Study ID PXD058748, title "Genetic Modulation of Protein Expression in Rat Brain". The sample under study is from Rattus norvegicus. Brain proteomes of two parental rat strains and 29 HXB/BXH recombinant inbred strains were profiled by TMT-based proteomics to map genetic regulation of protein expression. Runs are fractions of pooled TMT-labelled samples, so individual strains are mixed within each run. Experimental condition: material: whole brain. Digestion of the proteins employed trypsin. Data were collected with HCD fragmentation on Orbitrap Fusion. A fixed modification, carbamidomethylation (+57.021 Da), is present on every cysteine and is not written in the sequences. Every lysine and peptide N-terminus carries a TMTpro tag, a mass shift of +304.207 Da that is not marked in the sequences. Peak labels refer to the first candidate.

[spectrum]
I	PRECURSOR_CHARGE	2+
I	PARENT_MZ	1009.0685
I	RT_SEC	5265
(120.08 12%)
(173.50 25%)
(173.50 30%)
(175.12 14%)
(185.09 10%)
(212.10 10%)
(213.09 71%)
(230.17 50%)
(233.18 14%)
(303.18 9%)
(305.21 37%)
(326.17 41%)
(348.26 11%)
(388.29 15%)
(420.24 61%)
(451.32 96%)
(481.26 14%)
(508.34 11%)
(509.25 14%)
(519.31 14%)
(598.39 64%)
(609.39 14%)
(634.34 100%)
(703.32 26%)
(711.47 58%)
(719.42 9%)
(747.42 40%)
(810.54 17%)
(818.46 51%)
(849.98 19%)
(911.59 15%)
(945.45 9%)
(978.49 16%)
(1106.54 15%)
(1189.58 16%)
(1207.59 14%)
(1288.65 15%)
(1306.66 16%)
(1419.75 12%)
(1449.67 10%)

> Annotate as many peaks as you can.
120.08 → imm F
305.21 → tag ion
420.24 → b1+
451.32 → y1+
519.31 → b2+
598.39 → y2+
634.34 → b3+
711.47 → y3+
719.42 → a4+
747.42 → b4+
810.54 → y4+
818.46 → b5+
911.59 → y5+
978.49 → b6+
1106.54 → b7+
1189.58 → b8-H2O+
1207.59 → b8+
1288.65 → b9-H2O+
1306.66 → b9+
1419.75 → b10+

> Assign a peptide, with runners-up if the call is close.
DVDLACQTVLFK (confident)